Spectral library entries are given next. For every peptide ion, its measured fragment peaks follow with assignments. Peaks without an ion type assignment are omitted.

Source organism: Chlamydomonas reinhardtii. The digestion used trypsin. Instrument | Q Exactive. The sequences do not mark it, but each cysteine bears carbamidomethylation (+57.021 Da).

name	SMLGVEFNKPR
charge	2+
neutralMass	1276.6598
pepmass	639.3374
Mass	Int.	Ion
104.053	5	imm(M)
129.102	14	internal GV-CO
157.097	8	internal GV
171.113	6	internal LG
175.119	19	y(1)+
191.085	92	a(2)+
217.137	5	internal ML-CO
219.080	100	b(2)+
243.144	2	internal NK
245.132	5	internal ML
270.181	6	internal LGV
272.171	32	y(2)+
286.139	5	internal GVE
314.154	7	b(3)-H2O+
331.192	3	y(5)++
332.163	12	b(3)+
361.193	2	a(4)+
371.174	7	b(4)-H2O+
386.708	4	y(6)-H2O++
389.186	17	b(4)+
395.713	5	y(6)++
399.223	2	internal LGVE
400.266	8	y(3)+
445.249	10	y(7)++
460.258	6	a(5)+
470.247	3	b(5)-H2O+
473.759	20	y(8)++
488.254	3	b(5)+
514.312	19	y(4)+
530.301	37	y(9)++
595.824	2	y(10)++
661.379	42	y(5)+
772.402	5	y(6)-H2O+
773.395	5	y(6)-NH3+
790.421	72	y(6)+
889.488	20	y(7)+
929.483	6	y(8)-NH3+
946.511	91	y(8)+
1059.593	30	y(9)+
Est. probability: 0.99

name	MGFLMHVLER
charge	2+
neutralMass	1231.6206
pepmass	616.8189
Mass	Int.	Ion
120.081	100	imm(F)
189.070	37	b(2)+
336.137	54	b(3)+
516.319	41	y(4)+
653.370	73	y(5)+
784.416	36	y(6)+
Est. probability: 0.99

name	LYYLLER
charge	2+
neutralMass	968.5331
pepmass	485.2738
Mass	Int.	Ion
86.097	100	imm(L/I)
136.076	97	imm(Y)
175.120	19	y(1)+
249.159	46	a(2)+
277.154	10	b(2)+
417.244	9	y(3)+
530.329	7	y(4)+
693.395	28	y(5)+
Est. probability: 0.95

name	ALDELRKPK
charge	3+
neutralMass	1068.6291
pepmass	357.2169
Mass	Int.	Ion
84.045	10	imm(E-H2O)
84.081	17	imm(K-NH3)
86.097	100	imm(L/I)
88.040	2	imm(D)
101.108	2	imm(K)
102.055	2	imm(E)
112.087	2	imm(R-NH3)
129.102	23	y(1)-H2O+
147.113	3	y(1)+
157.134	65	a(2)+
185.128	7	b(2)+
201.123	3	internal LD-CO
217.082	7	internal DE-CO
226.155	8	y(2)-H2O+
229.118	3	internal LD
244.166	10	y(2)+
245.077	7	internal DE
376.742	3	y(6)-H2O++
398.286	3	internal LRK
434.256	7	y(7)-H2O++
443.262	11	y(7)++
499.802	5	y(8)++
514.260	3	internal DELR
527.330	3	internal ELRK
528.366	2	y(4)+
641.443	5	y(5)+
770.489	3	y(6)+
885.510	2	y(7)+
Est. probability: 0.99

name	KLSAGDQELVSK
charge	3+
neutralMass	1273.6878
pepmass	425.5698
Mass	Int.	Ion
88.040	27	imm(D)
101.071	21	imm(Q)
101.108	12	a(1)+
102.055	17	imm(E)
129.102	72	y(1)-H2O+
130.086	17	y(1)-NH3+
147.113	29	y(1)+
187.108	10	internal VS
216.133	12	y(2)-H2O+
234.145	100	y(2)+
333.213	28	y(3)+
400.255	10	b(4)+
446.298	30	y(4)+
457.278	23	b(5)+
572.304	18	b(6)+
575.340	14	y(5)+
686.371	11	y(6)-NH3+
829.397	13	b(8)+
Est. probability: 0.99